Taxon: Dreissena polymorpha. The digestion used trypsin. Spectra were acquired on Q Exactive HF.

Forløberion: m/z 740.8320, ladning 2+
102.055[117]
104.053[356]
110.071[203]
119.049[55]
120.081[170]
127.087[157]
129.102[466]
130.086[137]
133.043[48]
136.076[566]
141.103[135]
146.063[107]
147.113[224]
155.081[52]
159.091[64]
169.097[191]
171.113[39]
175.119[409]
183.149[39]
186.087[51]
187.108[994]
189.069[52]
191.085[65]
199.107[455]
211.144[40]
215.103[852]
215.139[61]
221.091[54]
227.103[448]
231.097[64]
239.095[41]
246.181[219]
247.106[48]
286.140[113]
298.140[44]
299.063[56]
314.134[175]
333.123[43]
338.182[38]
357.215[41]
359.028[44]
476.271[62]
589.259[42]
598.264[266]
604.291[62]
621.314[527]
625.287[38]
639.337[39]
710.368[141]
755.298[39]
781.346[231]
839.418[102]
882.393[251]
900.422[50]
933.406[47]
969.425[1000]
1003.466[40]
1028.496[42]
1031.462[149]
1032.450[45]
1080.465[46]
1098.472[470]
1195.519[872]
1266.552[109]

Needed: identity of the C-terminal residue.
The residue is arginine (R).

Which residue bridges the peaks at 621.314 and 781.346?
gap=160.032; residue=cysteine (C) with carbamidomethylation; residue mass=160.031

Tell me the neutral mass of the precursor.
M = (m/z − 1.00728) × 2 = 1479.649 Da.

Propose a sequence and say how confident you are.
DVAPESTC(+57.02)PWYR (secure)

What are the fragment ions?
175.119 = y1; 338.182 = y2; 621.314 = y4; 781.346 = y5; 882.393 = y6; 969.425 = y7; 1098.472 = y8; 1195.519 = y9; 598.264 = y9++; 1266.552 = y10; 215.103 = b2; 286.140 = b3; 604.291 = y4-NH3; 1080.465 = y8-H2O; 589.259 = y9-H2O++; 187.108 = a2; 141.103 = internal AP-CO; 169.097 = internal AP; 171.113 = internal VA; 199.107 = internal PE-CO; 227.103 = internal PE; 298.140 = internal APE; 314.134 = internal PES; 102.055 = immonium E; 133.043 = immonium C(cam); 136.076 = immonium Y; 159.091 = immonium W